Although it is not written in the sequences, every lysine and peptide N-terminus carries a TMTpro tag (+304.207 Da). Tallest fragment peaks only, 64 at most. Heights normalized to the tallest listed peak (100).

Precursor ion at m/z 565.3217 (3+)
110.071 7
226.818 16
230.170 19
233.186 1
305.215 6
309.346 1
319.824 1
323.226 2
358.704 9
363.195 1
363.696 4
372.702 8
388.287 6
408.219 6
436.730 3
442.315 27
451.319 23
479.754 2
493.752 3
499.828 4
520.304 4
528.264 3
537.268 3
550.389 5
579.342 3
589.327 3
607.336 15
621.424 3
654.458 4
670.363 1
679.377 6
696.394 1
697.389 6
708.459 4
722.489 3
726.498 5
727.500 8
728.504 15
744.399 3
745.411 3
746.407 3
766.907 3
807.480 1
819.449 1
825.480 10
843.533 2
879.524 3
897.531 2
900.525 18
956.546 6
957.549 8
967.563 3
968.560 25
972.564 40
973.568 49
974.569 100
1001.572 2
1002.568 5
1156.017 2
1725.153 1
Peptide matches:
* GASSHAGNSAVK - 99%
Protein: Molybdopterin oxidoreductase, iron-sulfur binding subunit (hmoA, Q6MML9)
Marked peaks: y1 at 451.319, b4 at 607.336, b5^2+ at 372.702, H immonium at 110.071, whole tag at 305.215, b6^2+ at 408.219, y2 at 550.389, b5-18^2+ at 363.696, y4 at 708.459, b3 at 520.304, y3 at 621.424, y6 at 879.524, a4 at 579.342, b9-18^2+ at 528.264, b7^2+ at 436.730, b4-18 at 589.327, b8^2+ at 493.752, b9^2+ at 537.268, b5 at 744.399

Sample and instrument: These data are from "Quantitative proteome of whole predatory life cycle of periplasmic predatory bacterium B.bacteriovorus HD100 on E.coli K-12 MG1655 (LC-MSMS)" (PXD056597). In terms of species, the sample is from Bdellovibrio bacteriovorus HD100. Experimental condition: strain: HD100 and K-12 MG1655; material: cell pellet; genotype: wild type; medium: Ca/HEPES buffer. Proteins were proteolysed with trypsin. Measurements were performed with Orbitrap Fusion Lumos as the instrument.